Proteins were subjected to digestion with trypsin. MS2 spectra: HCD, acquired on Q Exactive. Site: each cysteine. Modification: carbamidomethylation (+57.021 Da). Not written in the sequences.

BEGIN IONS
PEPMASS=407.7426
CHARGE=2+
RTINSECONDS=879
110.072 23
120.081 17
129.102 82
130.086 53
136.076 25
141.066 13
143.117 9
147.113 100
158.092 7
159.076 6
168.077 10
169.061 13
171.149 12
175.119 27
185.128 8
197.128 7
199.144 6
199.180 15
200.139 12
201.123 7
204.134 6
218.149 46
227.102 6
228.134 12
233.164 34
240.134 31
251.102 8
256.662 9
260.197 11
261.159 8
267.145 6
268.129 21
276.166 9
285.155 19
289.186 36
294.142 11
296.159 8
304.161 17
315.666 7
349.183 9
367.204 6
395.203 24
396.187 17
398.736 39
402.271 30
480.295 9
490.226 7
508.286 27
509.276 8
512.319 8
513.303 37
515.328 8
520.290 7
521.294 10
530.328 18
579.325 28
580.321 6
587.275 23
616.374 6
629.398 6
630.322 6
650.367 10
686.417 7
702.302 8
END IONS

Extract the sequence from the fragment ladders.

With m/z 407.7426 and charge 2+, the precursor has a neutral mass of 813.471 Da.

We read the y series from the C-terminus, starting from water plus a proton (19.018):
y1 147.113: +128.095 = K
y2 218.149: +71.036 = A
y3 289.186: +71.037 = A
y4 402.271: +113.085 = L/I
y5 530.328: +128.057 = Q
y6 629.398: +99.070 = V
y7 686.417: +57.019 = G
Step from the last y ion to MH+: 128.06 = Q

The assignment is QGVQLAAK, and calculation gives its mass as 813.471 Da. The ladders do not distinguish L from I.

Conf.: 99%
Fragment assignments:
* 147.113 = y1
* 129.102 = y1-H2O
* 130.086 = y1-NH3
* 218.149 = y2
* 398.736 = p-H2O 2+
* 513.303 = y5-NH3
* 289.186 = y3
* 402.271 = y4
* 579.325 = b6-H2O
* 508.286 = b5-H2O
* 395.203 = b4-H2O
* 268.129 = b3-NH3
* 285.155 = b3
* 530.328 = y5
* 396.187 = b4-NH3
* 169.061 = b2-NH3
* 228.134 = int(VQ)
* 200.139 = y2-H2O
* 168.077 = b2-H2O
* 650.367 = b7-H2O
* 509.276 = b5-NH3
* 185.128 = int(LA)
* 158.092 = a2
* 201.123 = y2-NH3
* 686.417 = y7
* 629.398 = y6
* 267.145 = b3-H2O